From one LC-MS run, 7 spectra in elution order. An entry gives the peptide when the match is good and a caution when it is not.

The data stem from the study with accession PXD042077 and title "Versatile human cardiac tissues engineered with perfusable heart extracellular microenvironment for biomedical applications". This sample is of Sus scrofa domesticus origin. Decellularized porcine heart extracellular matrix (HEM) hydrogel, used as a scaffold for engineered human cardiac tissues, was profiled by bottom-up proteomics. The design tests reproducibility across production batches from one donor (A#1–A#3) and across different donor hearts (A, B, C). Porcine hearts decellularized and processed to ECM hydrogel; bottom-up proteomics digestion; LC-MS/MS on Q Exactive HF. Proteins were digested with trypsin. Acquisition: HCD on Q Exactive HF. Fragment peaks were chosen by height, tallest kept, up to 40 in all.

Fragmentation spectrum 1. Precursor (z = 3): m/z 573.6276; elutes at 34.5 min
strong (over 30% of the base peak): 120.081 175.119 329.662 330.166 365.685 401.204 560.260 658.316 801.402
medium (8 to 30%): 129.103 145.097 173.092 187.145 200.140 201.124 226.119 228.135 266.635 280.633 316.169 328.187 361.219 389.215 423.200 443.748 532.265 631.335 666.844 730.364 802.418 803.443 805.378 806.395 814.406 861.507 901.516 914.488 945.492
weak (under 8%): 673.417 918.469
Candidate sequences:
  [Carbamidomethyl]-HLDHVAALFPGDVDR | 65%
  H[Carbamidomethyl]LDHVAALFPGDVDR | 10%
Peak annotations for the first candidate:
m/z 175.119: y1 +R
m/z 389.215: y3 +VD
m/z 658.316: y6 +PGD
m/z 329.662: y6^2
m/z 805.378: y7 +F
m/z 918.469: y8 +L
m/z 423.200: b3 +[Carbamidomethyl]-HLD
m/z 560.260: b4 +H
m/z 280.633: b4^2
m/z 330.166: b5^2 +V
m/z 730.364: b6 +A
m/z 365.685: b6^2
m/z 801.402: b7 +A
m/z 401.204: b7^2
m/z 914.488: b8 +L
m/z 532.265: a4
m/z 120.081: immonium F

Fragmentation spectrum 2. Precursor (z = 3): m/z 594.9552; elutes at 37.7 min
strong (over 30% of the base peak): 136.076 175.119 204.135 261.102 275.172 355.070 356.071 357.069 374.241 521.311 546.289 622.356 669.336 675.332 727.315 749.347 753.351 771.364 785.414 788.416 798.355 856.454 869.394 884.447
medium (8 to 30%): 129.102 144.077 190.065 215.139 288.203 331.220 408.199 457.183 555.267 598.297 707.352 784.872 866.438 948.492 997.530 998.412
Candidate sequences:
  NVH[Carbamidomethyl]FGDAAEYTFVAGK | 40%
  [Carbamidomethyl]-NVHFGDAAEYTFVAGK | 25%
Peak annotations for the first candidate:
m/z 204.135: y2 +GK
m/z 275.172: y3 +A
m/z 374.241: y4 +V
m/z 521.311: y5 +F
m/z 622.356: y6 +T
m/z 785.414: y7 +Y
m/z 408.199: b3 +NVH[Carbamidomethyl]
m/z 555.267: b4 +F
m/z 727.315: b6 +GD
m/z 798.355: b7 +A
m/z 869.394: b8 +A
m/z 129.102: y1-H2O
m/z 136.076: immonium Y

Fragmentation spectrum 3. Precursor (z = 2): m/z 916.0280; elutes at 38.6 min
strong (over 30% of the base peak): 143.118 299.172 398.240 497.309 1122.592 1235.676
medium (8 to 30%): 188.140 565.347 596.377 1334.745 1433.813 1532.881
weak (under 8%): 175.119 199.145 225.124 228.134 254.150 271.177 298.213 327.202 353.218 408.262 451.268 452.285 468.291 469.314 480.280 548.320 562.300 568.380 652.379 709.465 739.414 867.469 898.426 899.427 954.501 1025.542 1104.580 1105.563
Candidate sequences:
  [Carbamidomethyl]-IQVVVLPASGASSPPPVR | 70%
Peak annotations:
m/z 175.119: y1 +R
m/z 468.291: y4 +PPV
m/z 565.347: y5 +P
m/z 652.379: y6 +S
m/z 739.414: y7 +S
m/z 867.469: y9 +GA
m/z 954.501: y10 +S
m/z 1025.542: y11 +A
m/z 1122.592: y12 +P
m/z 1235.676: y13 +L
m/z 1334.745: y14 +V
m/z 1433.813: y15 +V
m/z 1532.881: y16 +V
m/z 299.172: b2 +[Carbamidomethyl]-IQ
m/z 398.240: b3 +V
m/z 497.309: b4 +V
m/z 596.377: b5 +V
m/z 709.465: b6 +L
m/z 451.268: y4-NH3
m/z 548.320: y5-NH3
m/z 1104.580: y12-H2O
m/z 1105.563: y12-NH3
m/z 480.280: b4-NH3
m/z 143.118: a1
m/z 271.177: a2
m/z 469.314: a4
m/z 568.380: a5
m/z 199.145: VV internal
m/z 228.134: QV internal
m/z 298.213: VVV internal
m/z 327.202: QVV internal

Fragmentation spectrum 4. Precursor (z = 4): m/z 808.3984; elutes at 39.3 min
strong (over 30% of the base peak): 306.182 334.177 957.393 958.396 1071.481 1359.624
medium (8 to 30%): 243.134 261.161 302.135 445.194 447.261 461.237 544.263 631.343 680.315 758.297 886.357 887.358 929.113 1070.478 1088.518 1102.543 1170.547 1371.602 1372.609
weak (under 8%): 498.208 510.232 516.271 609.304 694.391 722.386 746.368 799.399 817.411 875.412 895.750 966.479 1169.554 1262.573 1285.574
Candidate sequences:
  [Carbamidomethyl]-YLIVVTDGHPLEGYKEPC[Carbamidomethyl]GGLEDAVNEAK | 35%
Peak annotations:
m/z 461.237: y4
m/z 631.343: y6 +AV
m/z 746.368: y7 +D
m/z 875.412: y8 +E
m/z 1102.543: y11 +GGL
m/z 1262.573: y12 +C[Carbamidomethyl]
m/z 1359.624: y13 +P
m/z 680.315: y13^2
m/z 1088.518: y20^2
m/z 895.750: y25^3
m/z 966.479: y27^3 +IV
m/z 334.177: b2 +[Carbamidomethyl]-YL
m/z 447.261: b3 +I
m/z 306.182: a2
m/z 243.134: LE internal

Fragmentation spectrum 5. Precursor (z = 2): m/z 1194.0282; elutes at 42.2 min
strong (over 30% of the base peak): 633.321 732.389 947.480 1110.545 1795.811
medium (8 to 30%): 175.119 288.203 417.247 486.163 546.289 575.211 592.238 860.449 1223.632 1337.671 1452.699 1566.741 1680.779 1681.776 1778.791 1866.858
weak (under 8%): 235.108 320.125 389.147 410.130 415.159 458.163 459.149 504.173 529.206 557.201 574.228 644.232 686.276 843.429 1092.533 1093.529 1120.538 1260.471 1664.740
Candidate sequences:
  GDFSNANN[Deamidated]NDNIYSQVSEELR | 85%
  GDFSNAN[Deamidated]NNDNIYSQVSEELR | 10%
PTMs: deamidation on N8
Molecular formula: C98H147N29O41
Theoretical neutral mass: 2386.0309 Da
Peak annotations for the first candidate:
m/z 175.119: y1 +R
m/z 288.203: y2 +L
m/z 417.247: y3 +E
m/z 546.289: y4 +E
m/z 633.321: y5 +S
m/z 732.389: y6 +V
m/z 860.449: y7 +Q
m/z 947.480: y8 +S
m/z 1110.545: y9 +Y
m/z 1223.632: y10 +I
m/z 1337.671: y11 +N
m/z 1452.699: y12 +D
m/z 1566.741: y13 +N
m/z 1681.776: y14 +N[Deamidated]
m/z 1795.811: y15 +N
m/z 1866.858: y16 +A
m/z 320.125: b3 +GDF
m/z 592.238: b6 +SNA
m/z 843.429: y7-NH3
m/z 1092.533: y9-H2O
m/z 1664.740: y14-NH3
m/z 1778.791: y15-NH3
m/z 389.147: b4-H2O
m/z 504.173: b5-NH3
m/z 574.228: b6-H2O
m/z 575.211: b6-NH3
m/z 1260.471: b12-NH3
m/z 235.108: FS internal
m/z 415.159: NANN[Deamidated] internal
m/z 459.149: NN[Deamidated]ND internal
m/z 1093.529: y9-H2O+i

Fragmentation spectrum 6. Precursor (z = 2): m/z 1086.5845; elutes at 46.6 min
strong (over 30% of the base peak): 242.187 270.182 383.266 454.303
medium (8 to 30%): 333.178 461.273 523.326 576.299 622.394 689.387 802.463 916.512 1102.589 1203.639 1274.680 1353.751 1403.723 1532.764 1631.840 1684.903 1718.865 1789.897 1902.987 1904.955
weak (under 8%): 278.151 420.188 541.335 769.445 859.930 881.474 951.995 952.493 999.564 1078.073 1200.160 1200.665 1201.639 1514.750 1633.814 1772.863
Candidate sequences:
  [Carbamidomethyl]-VLLASVEEATWNLLDKGEK | 70%
Peak annotations:
m/z 333.178: y3 +GEK
m/z 461.273: y4 +K
m/z 576.299: y5 +D
m/z 689.387: y6 +L
m/z 802.463: y7 +L
m/z 916.512: y8 +N
m/z 1102.589: y9 +W
m/z 1203.639: y10 +T
m/z 1274.680: y11 +A
m/z 1403.723: y12 +E
m/z 1532.764: y13 +E
m/z 1631.840: y14 +V
m/z 1718.865: y15 +S
m/z 859.930: y15^2
m/z 1789.897: y16 +A
m/z 1902.987: y17 +L
m/z 951.995: y17^2
m/z 270.182: b2 +[Carbamidomethyl]-VL
m/z 383.266: b3 +L
m/z 454.303: b4 +A
m/z 541.335: b5 +S
m/z 769.445: b7 +VE
m/z 1514.750: y13-H2O
m/z 1772.863: y16-NH3
m/z 523.326: b5-H2O
m/z 622.394: b6-H2O
m/z 242.187: a2
m/z 1078.073: precursor-NH3^2
m/z 952.493: y17^2+i

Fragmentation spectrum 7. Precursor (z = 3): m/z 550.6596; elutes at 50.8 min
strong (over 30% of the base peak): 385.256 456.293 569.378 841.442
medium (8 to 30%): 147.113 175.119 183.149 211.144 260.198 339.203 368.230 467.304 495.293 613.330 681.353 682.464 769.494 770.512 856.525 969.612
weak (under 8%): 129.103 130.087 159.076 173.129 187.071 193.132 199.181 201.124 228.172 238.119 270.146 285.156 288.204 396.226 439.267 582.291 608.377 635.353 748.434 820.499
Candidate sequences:
  [Formyl]-ASPLQGVLSSLLAPLR | 40%
  AS[Formyl]PLQGVLSSLLAPLR | 35%
Peak annotations for the first candidate:
m/z 175.119: y1 +R
m/z 288.204: y2 +L
m/z 385.256: y3 +P
m/z 193.132: y3^2
m/z 456.293: y4 +A
m/z 569.378: y5 +L
m/z 682.464: y6 +L
m/z 769.494: y7 +S
m/z 856.525: y8 +S
m/z 969.612: y9 +L
m/z 187.071: b2 +[Formyl]-AS
m/z 582.291: b6
m/z 681.353: b7 +V
m/z 368.230: y3-NH3
m/z 439.267: y4-NH3
m/z 159.076: a2
m/z 173.129: LS-CO internal
m/z 183.149: PL-CO internal
m/z 201.124: LS internal
m/z 211.144: PL internal
m/z 285.156: QGV internal
m/z 339.203: PLQ internal
m/z 396.226: PLQG internal
m/z 495.293: PLQGV internal
m/z 608.377: PLQGVL internal